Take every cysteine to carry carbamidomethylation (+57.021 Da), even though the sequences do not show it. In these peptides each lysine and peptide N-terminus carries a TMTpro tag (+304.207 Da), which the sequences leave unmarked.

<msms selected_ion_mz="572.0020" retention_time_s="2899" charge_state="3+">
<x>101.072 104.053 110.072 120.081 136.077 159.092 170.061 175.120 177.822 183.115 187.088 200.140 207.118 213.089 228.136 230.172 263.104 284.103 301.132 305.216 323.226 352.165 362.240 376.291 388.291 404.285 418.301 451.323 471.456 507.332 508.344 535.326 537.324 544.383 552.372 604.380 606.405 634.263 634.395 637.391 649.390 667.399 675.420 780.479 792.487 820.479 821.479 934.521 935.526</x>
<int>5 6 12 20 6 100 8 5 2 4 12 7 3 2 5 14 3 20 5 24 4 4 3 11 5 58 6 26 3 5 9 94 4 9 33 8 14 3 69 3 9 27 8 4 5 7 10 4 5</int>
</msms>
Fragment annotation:
- 104.053: imm M
- 159.092: imm W
- 200.140: int NL-28
- 228.136: int NL
- 301.132: int WN
- 305.216: intact tag
- 376.291: a1
- 404.285: b1
- 451.323: y1
- 507.332: a2
- 535.326: b2
- 552.372: y2
- 606.405: a3
- 634.395: b3
- 649.390: y3-18
- 667.399: y3
- 780.479: y4
- 820.479: b4
- 934.521: b5
Best candidate: VMVWNLDTK (99%)
Molecular formula: C66[13C]14H130N14[15N]4O20S; Calculated monoisotopic mass: 1712.9781 Da; Precursor error: +3.6 ppm; Matched intensity: 71%; Source protein: Coronin-2A (Coro2a, Q8C0P5); Protein positions: 157-165; Species: Mus musculus; Stretches of unproven order: none

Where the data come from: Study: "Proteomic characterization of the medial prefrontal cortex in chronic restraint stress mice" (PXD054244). Organism: Mus musculus. Peptides were generated by digestion with trypsin. Spectra from Orbitrap Fusion Lumos.